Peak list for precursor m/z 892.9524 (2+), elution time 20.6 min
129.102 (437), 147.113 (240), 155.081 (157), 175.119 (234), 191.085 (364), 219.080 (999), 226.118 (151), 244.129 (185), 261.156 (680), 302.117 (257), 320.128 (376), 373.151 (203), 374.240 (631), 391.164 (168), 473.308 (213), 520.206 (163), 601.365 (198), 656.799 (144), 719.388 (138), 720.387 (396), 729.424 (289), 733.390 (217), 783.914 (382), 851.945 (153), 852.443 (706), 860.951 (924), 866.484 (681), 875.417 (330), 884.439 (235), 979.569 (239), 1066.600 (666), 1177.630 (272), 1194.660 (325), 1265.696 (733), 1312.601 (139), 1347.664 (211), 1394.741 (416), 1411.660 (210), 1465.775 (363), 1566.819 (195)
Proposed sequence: M(ox)ATAEAQSLHQQVLNK
Probability correct: 99%
Modifications: oxidation on M1
Chemical formula: C74H125N23O26S
Matched intensity: 85%
Backbone bonds with an ion: 14 of 15
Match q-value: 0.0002
Species: Homo sapiens
Measured neutral mass: 1783.890 Da
Peak identities: b2 (219.080); prec-64^2+ (860.951); y11 (1265.696); y7 (866.484); y2 (261.156); y9 (1066.600); y3 (374.240); y1-18 (129.102); y12 (1394.741); y14^2+ (783.914); b3 (320.128); a2 (191.085); y13 (1465.775); y10 (1194.660); y6 (729.424); y10-17 (1177.630); b3-18 (302.117); y1 (147.113); y8 (979.569); prec-17^2+ (884.439); y13^2+ (733.390); y4 (473.308); b13-64 (1347.664); b13 (1411.660); b4-18 (373.151); y5 (601.365); y14 (1566.819); y2-17 (244.129); b4 (391.164); b5 (520.206); b2-64 (155.081); b12^2+ (656.799); b12 (1312.601)

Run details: Taxon: Homo sapiens. The sample: material: right atrium biopsy; clinical group: mitral valve regurgitation; fraction: 7. The proteins underwent trypsin digestion. Tandem mass spectra were obtained on Q Exactive by means of HCD fragmentation.